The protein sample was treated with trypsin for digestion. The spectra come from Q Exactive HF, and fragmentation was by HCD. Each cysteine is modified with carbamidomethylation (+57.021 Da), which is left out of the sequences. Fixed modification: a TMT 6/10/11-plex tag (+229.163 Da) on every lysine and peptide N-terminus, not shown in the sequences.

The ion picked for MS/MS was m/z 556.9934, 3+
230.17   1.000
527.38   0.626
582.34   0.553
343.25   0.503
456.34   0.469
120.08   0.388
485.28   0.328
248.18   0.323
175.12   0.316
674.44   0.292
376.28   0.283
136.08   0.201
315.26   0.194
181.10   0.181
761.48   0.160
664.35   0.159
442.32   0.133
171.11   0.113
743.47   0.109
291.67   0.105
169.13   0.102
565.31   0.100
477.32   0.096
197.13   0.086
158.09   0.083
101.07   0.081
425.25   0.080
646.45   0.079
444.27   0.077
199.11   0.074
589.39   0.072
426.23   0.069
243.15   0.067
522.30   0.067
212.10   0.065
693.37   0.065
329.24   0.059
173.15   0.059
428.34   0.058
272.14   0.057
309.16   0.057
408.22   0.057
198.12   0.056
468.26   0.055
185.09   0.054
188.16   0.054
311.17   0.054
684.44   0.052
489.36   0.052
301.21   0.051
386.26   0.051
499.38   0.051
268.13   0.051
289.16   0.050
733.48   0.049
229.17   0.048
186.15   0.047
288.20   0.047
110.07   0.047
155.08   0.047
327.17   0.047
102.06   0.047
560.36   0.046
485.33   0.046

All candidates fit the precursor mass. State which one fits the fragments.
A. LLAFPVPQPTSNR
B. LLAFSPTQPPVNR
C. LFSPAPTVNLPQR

B, i.e. LLAFSPTQPPVNR.

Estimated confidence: 99%
Matched peaks: 101.07: imm Q; 120.08: imm F; 158.09: y1-NH3; 169.13: int. PV-CO; 171.11: int. PT-CO; 175.12: y1; 181.10: int. PT-H2O; 185.09: int. SP; 197.13: int. PV; 199.11: int. PT; 230.17: whole tag; 243.15: y4++; 272.14: y2-NH3; 289.16: y2; 291.67: y5++; 309.16: int. PTQ-H2O; 311.17: int. PVN; 315.26: a1; 327.17: int. PTQ; 343.25: b1; 408.22: int. PPVN; 428.34: a2; 456.34: b2; 468.26: y4-NH3; 485.28: y4; 499.38: a3; 527.38: b3; 565.31: y5-NH3; 582.34: y5; 646.45: a4; 674.44: b4; 693.37: y6-NH3; 733.48: a5; 743.47: b5-H2O; 761.48: b5